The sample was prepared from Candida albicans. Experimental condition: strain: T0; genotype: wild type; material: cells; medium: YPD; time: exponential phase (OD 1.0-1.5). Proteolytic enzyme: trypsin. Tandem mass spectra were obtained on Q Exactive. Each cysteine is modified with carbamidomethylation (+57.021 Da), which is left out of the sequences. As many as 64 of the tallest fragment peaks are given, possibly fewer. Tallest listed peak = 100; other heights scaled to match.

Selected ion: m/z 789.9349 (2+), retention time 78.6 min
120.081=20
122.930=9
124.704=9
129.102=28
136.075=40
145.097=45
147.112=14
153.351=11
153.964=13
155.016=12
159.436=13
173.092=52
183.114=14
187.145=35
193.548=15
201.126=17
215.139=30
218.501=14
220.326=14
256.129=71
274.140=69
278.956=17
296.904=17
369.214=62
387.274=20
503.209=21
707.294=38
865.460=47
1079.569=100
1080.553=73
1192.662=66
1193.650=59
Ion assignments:
120.081 immonium F
129.102 y1-18
145.097 a2
147.112 y1
173.092 b2
187.145 TL-28 internal
215.139 TL internal
256.129 b3-18
274.140 b3
369.214 b4-18
865.460 y7
1079.569 y9
1192.662 y10
Matches: {"TATLIDVDTFEILK": 0.90}
Modifications: none
Precursor mass error: +0.0 ppm
Explained intensity: 60%
Bonds covered: 6 of 13
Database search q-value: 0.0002
Source protein: Eukaryotic translation initiation factor 3 subunit I (TIF34, Q5AI86)
Residues: 224-237
Species: Candida albicans
Measured neutral mass: 1577.855 Da
Residues whose order the peaks leave open: T1-A2, D6-V7, D8-L13